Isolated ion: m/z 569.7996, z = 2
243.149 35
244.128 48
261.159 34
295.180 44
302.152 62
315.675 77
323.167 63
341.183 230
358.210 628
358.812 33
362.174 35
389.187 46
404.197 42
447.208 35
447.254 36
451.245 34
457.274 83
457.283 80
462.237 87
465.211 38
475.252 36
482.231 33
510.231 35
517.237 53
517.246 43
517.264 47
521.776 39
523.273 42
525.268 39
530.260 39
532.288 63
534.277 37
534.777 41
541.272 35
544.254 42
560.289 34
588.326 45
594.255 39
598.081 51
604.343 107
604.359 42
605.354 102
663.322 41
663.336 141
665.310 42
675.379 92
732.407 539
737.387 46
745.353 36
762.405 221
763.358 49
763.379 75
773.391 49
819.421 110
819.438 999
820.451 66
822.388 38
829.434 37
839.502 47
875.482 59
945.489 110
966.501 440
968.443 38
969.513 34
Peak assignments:
y2 +NK	261.159
y3 +P	358.210
y4 +V	457.274
y5 +F	604.343
y6 +A	675.379
y7 +G	732.407
y8 +S	819.438
y9 +F	966.501
y10^2 +T	534.277
y2-17	244.128
y3-17	341.183
y10-18^2	525.268
b3-18	302.152
b4-18	389.187
b6-18	517.237
b8-18	763.379
y10^2 M+1	534.777
Ranking: {"ATFSGAFVPNK": "99%"}
Chemical formula: C53H79N13O15 | Precursor neutral mass: 1137.585 Da | Residues whose order the peaks leave open: N10-K11

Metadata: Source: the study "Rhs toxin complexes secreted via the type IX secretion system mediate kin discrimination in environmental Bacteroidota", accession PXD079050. The biological material was derived from Chryseobacterium nematophagum. Sample conditions: material: culture supernatant (secreted proteins); genotype: wild type; time: overnight culture; extract: TCA precipitation. The enzyme used for digestion was trypsin. MS used: timsTOF HT.